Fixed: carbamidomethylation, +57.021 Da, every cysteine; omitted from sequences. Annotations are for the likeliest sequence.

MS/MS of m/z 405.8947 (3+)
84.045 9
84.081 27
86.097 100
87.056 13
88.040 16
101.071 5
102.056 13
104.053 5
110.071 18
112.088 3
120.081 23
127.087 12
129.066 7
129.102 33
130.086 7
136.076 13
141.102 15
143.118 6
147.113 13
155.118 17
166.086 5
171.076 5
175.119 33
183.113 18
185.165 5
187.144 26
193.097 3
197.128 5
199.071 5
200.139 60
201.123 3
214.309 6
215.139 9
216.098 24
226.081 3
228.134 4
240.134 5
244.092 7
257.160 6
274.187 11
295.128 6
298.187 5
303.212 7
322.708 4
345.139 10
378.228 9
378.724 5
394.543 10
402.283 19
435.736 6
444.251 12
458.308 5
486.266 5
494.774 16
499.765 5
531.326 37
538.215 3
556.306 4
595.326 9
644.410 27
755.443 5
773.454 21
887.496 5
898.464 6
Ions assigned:
| m/z | ion |
|---|---|
| 84.05 | immonium E-H2O |
| 84.08 | immonium K-NH3 |
| 86.10 | immonium L/I |
| 87.06 | a1+ |
| 102.06 | immonium E |
| 112.09 | immonium R-NH3 |
| 175.12 | y1+ |
| 187.14 | int IT-CO |
| 197.13 | int IT-H2O |
| 200.14 | a2+ |
| 215.14 | int IT |
| 216.10 | int TN |
| 226.08 | int NE-H2O |
| 228.13 | b2+ |
| 244.09 | int NE |
| 257.16 | y2-NH3+ |
| 274.19 | y2+ |
| 322.71 | y5++ |
| 345.14 | int TNE |
| 378.23 | y6-H2O++ |
| 402.28 | y3+ |
| 435.74 | y7-NH3++ |
| 444.25 | y7++ |
| 486.27 | y8-NH3++ |
| 494.77 | y8++ |
| 531.33 | y4+ |
| 644.41 | y5+ |
| 755.44 | y6-H2O+ |
| 773.45 | y6+ |
| 887.50 | y7+ |
Match: NITNEIEKVR
Confidence: 0.99
Other candidates: nothing close
Theoretical neutral mass: 1214.6619 Da
Error: +0.3 ppm
Intensity explained: 63%
Source protein: Transglutaminase-like domain-containing protein (DPMN_165243, A0A9D4EVQ6)
Protein positions: 674-683
Organism: Dreissena polymorpha

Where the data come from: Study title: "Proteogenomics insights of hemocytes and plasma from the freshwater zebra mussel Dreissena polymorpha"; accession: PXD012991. Species of origin: Dreissena polymorpha. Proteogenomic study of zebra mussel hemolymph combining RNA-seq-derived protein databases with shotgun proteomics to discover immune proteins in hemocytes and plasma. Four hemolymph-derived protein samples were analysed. The protein sample was treated with trypsin for digestion. Data acquired on Q Exactive.